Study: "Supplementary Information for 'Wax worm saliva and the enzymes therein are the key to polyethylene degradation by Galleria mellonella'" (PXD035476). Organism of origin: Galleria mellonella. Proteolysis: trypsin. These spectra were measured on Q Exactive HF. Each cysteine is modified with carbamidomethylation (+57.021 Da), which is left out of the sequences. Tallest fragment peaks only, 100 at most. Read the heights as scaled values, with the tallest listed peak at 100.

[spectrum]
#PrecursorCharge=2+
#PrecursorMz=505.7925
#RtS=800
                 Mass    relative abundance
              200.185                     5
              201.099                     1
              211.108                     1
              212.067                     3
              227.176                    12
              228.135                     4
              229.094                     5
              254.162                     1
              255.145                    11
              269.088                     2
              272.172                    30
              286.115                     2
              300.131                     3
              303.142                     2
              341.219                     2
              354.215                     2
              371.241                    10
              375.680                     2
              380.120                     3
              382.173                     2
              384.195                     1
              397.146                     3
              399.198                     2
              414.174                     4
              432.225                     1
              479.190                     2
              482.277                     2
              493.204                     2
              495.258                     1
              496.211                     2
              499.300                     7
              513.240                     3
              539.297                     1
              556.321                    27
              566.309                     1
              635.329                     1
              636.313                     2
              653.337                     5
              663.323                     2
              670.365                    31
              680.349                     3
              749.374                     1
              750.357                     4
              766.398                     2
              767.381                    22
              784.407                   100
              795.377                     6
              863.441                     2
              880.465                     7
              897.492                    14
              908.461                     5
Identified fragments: y2 272.172, y3 371.241, y4 499.300, y5 556.321, y6 670.365, y7 784.407, y8 897.492, b2 227.176, b3 341.219, y2-H2O 254.162, y2-NH3 255.145, y3-NH3 354.215, y4-NH3 482.277, y5-NH3 539.297, y6-NH3 653.337, y7-NH3 767.381, y7-NH3(2+) 384.195, y8-NH3 880.465, b5-NH3 495.258, int(NN-CO) 201.099, int(LN) 228.135, int(NN) 229.094, int(NNG) 286.115, int(NGQ) 300.131, int(LNNG) 399.198, int(NNGQ) 414.174
Best match: LLNNGQVPR
Probability: 0.99
Other contenders: none close
Elemental formula: C43H75N15O13
Error: +3.5 ppm
Bonds covered: 7 of 8
From protein: Arylphorin-like (LOC113516215, A0ABM3N0F0)
Organism: Galleria mellonella
Measured neutral mass: 1009.570 Da
Termini: one end was not made by the enzyme
Order not shown by the fragments: P8-R9